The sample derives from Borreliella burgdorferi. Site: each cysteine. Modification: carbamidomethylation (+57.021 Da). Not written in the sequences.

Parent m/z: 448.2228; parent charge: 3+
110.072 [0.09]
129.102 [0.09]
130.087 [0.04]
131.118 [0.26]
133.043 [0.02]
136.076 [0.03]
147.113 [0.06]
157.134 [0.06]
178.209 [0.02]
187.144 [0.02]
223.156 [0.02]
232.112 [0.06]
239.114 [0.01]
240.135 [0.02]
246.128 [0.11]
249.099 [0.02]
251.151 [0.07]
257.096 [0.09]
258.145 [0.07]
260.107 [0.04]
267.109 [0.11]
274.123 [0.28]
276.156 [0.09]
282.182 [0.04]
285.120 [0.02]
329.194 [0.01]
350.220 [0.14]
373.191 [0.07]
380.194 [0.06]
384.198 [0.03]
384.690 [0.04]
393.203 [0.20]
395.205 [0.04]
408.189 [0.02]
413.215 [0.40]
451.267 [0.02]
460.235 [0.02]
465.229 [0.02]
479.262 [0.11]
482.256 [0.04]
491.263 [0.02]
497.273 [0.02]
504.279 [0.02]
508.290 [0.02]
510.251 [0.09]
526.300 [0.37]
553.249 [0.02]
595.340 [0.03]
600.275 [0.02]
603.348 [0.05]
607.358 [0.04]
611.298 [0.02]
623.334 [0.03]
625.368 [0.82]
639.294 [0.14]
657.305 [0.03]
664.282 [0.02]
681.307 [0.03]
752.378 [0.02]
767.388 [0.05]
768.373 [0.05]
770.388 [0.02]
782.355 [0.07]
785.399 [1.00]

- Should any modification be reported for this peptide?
  Yes, the peptide has phosphorylation on S6.

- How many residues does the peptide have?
  11 residues.

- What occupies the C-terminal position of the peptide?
  That is lysine (K).

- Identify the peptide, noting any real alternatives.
  DKLGHS[Phospho]VLHEK 99%

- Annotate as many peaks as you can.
  110.072: H immonium
129.102: y1-H2O
130.087: y1-NH3
147.113: y1
258.145: y2-H2O
276.156: y2
350.220: int(VLH)
380.194: int(LHE)
395.205: y3-H2O
413.215: y3
479.262: int(VLHE)
508.290: y4-H2O
526.300: y4
607.358: y5-H2O
625.368: y5

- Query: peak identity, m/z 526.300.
  m/z 526.300 = y4; the last 4 residues (LHEK), charge 1+.

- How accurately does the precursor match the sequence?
  The deviation from the calculated m/z of 448.2220 is +1.8 ppm.